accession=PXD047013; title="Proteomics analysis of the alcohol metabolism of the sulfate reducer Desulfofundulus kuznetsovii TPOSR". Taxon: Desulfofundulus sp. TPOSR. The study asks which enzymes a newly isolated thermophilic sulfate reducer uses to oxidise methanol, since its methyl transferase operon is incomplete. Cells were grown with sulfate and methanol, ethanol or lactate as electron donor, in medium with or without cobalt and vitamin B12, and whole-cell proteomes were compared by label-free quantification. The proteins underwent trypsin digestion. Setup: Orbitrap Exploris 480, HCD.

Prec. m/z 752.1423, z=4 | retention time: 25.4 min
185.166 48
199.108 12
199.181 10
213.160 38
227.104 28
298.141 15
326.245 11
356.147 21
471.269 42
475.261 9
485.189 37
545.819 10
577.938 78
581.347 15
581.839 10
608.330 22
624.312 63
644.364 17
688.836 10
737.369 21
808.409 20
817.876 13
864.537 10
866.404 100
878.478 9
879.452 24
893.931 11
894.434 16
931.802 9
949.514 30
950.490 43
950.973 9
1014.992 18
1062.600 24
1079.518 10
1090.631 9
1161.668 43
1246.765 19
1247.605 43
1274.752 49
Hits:
* LVLVDRPAPEALPEEEPAEAAAEHPAGAR, probability 75%
* something unlisted, probability 25%
Observed mass: 3004.540 Da
Interpreted peaks:
185.166,a2+
199.108,internal PE-CO
213.160,b2+
227.104,internal PE
298.141,internal APE
326.245,b3+
356.147,internal PEE
471.269,y5+
485.189,internal PEEE
545.819,b10++
577.938,y17+++
608.330,y6+
624.312,y13++
688.836,y14++
737.369,y7+
808.409,y8+
817.876,y16++
864.537,b8+
866.404,y17++
879.452,y9+
931.802,y27+++
950.490,y10+
1079.518,y11+
1090.631,b10+
1161.668,b11+
1274.752,b12+